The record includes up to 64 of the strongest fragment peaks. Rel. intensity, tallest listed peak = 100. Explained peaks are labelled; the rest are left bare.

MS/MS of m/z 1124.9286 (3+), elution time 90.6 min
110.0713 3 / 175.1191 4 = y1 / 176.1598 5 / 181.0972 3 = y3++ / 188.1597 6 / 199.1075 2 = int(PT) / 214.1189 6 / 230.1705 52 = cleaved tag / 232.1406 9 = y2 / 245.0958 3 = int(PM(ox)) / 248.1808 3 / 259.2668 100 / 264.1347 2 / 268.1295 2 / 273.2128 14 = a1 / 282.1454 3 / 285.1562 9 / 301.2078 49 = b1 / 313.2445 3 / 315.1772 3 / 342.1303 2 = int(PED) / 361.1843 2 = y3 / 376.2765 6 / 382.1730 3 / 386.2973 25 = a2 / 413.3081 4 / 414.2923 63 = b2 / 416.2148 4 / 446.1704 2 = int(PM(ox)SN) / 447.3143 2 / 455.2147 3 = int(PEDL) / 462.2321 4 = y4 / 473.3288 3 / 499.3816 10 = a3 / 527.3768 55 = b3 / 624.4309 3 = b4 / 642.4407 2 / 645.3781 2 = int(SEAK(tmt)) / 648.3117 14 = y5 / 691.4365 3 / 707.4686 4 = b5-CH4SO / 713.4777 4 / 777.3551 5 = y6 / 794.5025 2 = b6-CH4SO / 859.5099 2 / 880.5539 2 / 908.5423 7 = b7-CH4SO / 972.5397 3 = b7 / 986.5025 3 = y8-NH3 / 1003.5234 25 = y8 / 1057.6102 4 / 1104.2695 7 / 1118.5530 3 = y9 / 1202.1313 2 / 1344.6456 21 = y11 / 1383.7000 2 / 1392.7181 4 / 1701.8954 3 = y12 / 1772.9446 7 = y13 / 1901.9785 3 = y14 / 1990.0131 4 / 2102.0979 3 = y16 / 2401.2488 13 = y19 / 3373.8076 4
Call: (tmt)-AILPM(ox)SNPTTLSEAK(tmt)PEDLIEWTEGR
Certainty: 0.99
Mods: a TMT 6/10/11-plex tag on the N-terminus, oxidation on M5 and a TMT 6/10/11-plex tag on K15; Chemical formula: C143[13C]8H244N34[15N]2O48S; Error: -1.4 ppm; Matched intensity: 67%; From protein: NAD-dependent malic enzyme 3 (malS, O34389); Protein positions: 417-442; Protein's organism: Bacillus subtilis; Peptide ends: one end was not made by the enzyme; Order not shown by the fragments: M5-N7, P8-T10, L11-S12, P16-E17

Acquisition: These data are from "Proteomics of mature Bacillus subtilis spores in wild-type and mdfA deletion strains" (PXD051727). Material from Bacillus subtilis PY79 was analysed. Recorded for this sample: strain: PY79; material: mature spores; extract: high pH reversed-phase peptide fraction; fraction: 4. The digestion used trypsin. MS instrument: Orbitrap Fusion.